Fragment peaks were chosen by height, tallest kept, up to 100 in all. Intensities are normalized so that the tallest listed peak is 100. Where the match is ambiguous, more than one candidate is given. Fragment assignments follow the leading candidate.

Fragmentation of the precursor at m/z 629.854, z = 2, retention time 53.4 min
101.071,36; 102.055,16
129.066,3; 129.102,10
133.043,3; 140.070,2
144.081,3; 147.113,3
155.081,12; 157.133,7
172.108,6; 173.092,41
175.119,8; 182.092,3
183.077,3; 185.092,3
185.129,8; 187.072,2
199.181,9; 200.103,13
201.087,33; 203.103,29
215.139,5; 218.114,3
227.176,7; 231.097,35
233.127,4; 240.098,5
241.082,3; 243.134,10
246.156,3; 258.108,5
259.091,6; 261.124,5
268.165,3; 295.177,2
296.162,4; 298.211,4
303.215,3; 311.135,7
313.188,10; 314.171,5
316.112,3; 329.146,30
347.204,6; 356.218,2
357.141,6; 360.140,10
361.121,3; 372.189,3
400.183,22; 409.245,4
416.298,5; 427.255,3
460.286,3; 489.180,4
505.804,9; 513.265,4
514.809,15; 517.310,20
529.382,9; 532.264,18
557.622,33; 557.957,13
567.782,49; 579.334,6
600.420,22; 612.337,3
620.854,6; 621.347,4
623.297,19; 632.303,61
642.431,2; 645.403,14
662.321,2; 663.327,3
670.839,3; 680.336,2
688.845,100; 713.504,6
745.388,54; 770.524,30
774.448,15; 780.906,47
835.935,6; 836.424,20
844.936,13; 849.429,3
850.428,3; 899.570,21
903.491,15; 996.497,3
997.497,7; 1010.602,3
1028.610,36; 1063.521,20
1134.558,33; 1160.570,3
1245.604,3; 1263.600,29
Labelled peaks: y9 (1028.610) | b2 (231.097) | y7 (770.524) | a2 (203.103) | y5 (600.420) | y8 (899.570) | immonium E (102.055) | y9^2 (514.809) | y1-18 (129.102) | b3 (360.140) | y4 (529.382) | y9-18^2 (505.804) | precursor-18^2 (620.854) | y6 (713.504) | y10^2 (579.334) | y3 (416.298) | int. LAL (298.211) | b4 (489.180) | precursor-17^2 (621.347) | y2 (303.215) | y1 (147.113) | int. EEG (316.112) | y9-18 (1010.602)
Sequence: TEEEGLALLRK
Chance of being right: 99%
Calculated mass: 1257.6929 Da; Intensity explained: 23%; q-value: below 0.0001; Order not fixed by the main ion series: none
Likely interfering peptide: AEQAIIEAC(+57.02)EEKGLTAR (3+, m/z 630.32): y1 (175.119) | b2 (201.087) | y2 (246.156) | b3 (329.146) | y3 (347.204) | b4 (400.183) | y4 (460.286) | b5 (513.265) | y5 (517.310) | y6 (645.403) | y7 (774.448) | y8 (903.491) | y9 (1063.521) | y10 (1134.558) | y11 (1263.600)

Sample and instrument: Digestion protease: trypsin. Precursors were fragmented using HCD; instrument: Orbitrap Exploris 480.